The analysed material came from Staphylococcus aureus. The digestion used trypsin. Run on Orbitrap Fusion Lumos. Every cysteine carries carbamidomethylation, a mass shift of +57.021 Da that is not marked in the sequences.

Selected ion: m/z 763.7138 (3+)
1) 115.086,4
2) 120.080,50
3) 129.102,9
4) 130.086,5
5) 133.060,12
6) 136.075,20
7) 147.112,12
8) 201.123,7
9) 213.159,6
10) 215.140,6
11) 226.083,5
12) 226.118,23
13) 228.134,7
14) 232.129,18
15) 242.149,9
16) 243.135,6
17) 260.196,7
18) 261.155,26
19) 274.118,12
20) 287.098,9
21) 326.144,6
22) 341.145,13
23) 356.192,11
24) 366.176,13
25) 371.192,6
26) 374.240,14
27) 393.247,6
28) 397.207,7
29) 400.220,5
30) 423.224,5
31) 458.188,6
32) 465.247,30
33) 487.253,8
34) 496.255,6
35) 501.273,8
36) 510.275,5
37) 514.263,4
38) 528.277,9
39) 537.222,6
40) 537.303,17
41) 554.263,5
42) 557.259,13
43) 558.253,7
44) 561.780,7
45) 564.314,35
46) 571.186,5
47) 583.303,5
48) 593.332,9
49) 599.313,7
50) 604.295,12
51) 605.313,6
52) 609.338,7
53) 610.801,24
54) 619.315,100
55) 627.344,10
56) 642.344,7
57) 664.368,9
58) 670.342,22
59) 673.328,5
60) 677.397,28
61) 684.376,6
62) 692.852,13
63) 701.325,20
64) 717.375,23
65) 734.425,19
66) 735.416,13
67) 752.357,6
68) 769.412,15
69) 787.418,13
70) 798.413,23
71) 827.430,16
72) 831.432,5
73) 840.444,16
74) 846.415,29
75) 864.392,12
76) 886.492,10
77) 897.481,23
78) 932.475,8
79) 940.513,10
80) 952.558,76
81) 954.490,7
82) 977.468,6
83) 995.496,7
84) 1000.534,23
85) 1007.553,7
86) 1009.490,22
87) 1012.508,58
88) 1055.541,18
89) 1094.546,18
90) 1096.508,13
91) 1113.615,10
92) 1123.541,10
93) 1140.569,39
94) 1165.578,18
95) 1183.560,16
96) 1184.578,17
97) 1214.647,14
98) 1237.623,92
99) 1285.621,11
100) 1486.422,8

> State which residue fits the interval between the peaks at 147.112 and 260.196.
The gap comes to 113.084. The residue that fits is leucine or isoleucine (L/I), residue mass 113.084.

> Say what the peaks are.
mz,ion
147.11,y1 +K
260.20,y2 +I
604.30,y5 +NDD
717.38,y6 +I
846.42,y7 +E
1009.49,y8 +Y
1096.51,y9 +S
1183.56,y10 +S
366.18,b3 +DLH
465.25,b4 +V
564.31,b5 +V
677.40,b6 +I
734.43,b7 +G
510.28,b10(2+) +PST
129.10,y1-H2O
130.09,y1-NH3
501.27,b10-H2O(2+)
201.12,a2
136.08,immonium Y

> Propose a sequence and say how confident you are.
DLHVVIGPSTSSSYEINDDIK (0.99)
Likely also present: ELATINVDSPIEVK, charge 2, m/z 764.42; its peaks: b2 243.14, b6 642.34, y7 787.42, y8 886.49, y9 1000.53, y10 1113.62